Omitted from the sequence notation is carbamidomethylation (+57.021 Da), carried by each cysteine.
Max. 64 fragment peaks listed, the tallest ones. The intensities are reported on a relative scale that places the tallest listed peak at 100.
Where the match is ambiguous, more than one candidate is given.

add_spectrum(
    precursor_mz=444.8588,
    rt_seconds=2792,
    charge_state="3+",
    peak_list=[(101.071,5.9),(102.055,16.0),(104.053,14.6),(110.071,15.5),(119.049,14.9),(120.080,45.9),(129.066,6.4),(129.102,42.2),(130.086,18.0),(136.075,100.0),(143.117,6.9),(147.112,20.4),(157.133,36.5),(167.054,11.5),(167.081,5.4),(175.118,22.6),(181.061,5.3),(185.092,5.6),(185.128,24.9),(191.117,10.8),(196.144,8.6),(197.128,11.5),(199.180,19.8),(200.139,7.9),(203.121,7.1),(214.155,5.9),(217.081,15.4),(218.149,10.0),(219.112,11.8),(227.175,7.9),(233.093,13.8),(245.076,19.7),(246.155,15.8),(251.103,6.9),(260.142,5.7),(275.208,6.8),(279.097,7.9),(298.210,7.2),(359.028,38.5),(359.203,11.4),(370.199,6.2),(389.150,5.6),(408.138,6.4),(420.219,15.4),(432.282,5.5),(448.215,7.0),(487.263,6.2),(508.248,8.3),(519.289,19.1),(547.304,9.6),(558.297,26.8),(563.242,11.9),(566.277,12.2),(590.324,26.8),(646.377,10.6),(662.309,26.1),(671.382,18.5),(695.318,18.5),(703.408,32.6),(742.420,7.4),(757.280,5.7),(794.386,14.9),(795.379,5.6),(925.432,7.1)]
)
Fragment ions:
immonium E	102.055
immonium M	104.053
y1-H2O	129.102
y1-NH3	130.086
immonium Y	136.075
y1	147.112
a2	251.103
y2	275.208
b2	279.097
internal VEC	389.150
b3	408.138
y4	566.277
y5	695.318
y6	794.386
y7	925.432
Proposed sequence: YDEMVECMKK (99%)
PTMs: only the fixed ones
Formula: C55H89N13O19S3
Calculated mass: 1331.5560 Da
Error: -1.1 ppm
Matched intensity: 30%
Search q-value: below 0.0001
Source protein: 14-3-3 protein epsilon (MEDL_53474, A0A8S3UF93)
Location: 20-29
Taxon: Mytilus edulis
Observed mass: 1331.555 Da
Residues whose order the peaks leave open: Y1-D2, C7-M8
Likely interfering peptide: FAIAQPSR, charge 2, m/z 445.25; its peaks: y1 175.118, b2 219.112, y3 359.203, y4 487.263, y5 558.297, y6 671.382, y7 742.420

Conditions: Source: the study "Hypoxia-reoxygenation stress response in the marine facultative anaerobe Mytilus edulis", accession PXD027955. Biological source: Mytilus edulis. The sample: material: digestive gland mitochondria; extract: phosphoprotein enrichment; treatment: normoxic control. Protein digestion was performed with trypsin. Instrument: Q Exactive.